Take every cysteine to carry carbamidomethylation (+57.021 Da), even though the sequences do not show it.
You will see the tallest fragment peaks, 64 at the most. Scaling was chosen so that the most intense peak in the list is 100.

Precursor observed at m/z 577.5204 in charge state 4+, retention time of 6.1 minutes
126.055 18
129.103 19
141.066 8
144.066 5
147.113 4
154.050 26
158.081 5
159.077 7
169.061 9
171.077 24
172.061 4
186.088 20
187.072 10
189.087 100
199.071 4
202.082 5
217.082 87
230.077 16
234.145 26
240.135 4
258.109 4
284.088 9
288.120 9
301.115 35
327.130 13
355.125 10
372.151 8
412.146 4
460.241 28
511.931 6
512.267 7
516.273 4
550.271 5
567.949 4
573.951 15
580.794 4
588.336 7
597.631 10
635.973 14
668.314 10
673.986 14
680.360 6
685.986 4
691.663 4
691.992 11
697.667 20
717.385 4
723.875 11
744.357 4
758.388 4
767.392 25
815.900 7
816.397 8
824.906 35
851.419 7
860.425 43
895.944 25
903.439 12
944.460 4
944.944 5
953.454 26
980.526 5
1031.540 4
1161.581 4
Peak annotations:
y1: 147.113
y2: 234.145
y4: 460.241
y5: 588.336
y6: 717.385
y8: 903.439
y9: 1031.540
y9++: 516.273
y10++: 580.794
y12++: 680.360
y13++: 723.875
y14++: 767.392
y14+++: 511.931
y15++: 824.906
y15+++: 550.271
y16++: 860.425
y16+++: 573.951
y17++: 895.944
y17+++: 597.631
y18++: 953.454
y18+++: 635.973
y19+++: 673.986
y20+++: 697.667
b2: 217.082
b3: 288.120
y1-H2O: 129.103
y14-H2O++: 758.388
y15-H2O++: 815.900
y15-NH3++: 816.397
y16-H2O++: 851.419
y18-H2O++: 944.460
y18-NH3++: 944.944
b2-H2O: 199.071
a2: 189.087
internal SA-H2O: 141.066
internal SA: 159.077
internal AN: 186.088
internal DA: 187.072
internal ND-CO: 202.082
internal ND: 230.077
internal DAA: 258.109
internal AND: 301.115
internal ANDA: 372.151
y14+++ isotope: 512.267
Top hit: SEANDAADSSAKEKGEEKPESK
Confidence: 99%
Calculated mass: 2306.0510 Da
Mass error: +0.7 ppm
Matched intensity: 80%
Cleavages seen: 17 of 21
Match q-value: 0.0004
Protein: Protein CASC3 (Casc3, Q8K3W3)
Taxon: Mus musculus
Observed mass: 2306.052 Da

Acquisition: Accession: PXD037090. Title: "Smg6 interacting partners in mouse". The sample material stems from Mus musculus. Experimental condition: material: testis lysate; treatment: immunoprecipitation with anti-SMG6. The sample was digested using trypsin. How were the spectra acquired? On LTQ Orbitrap Elite, using HCD.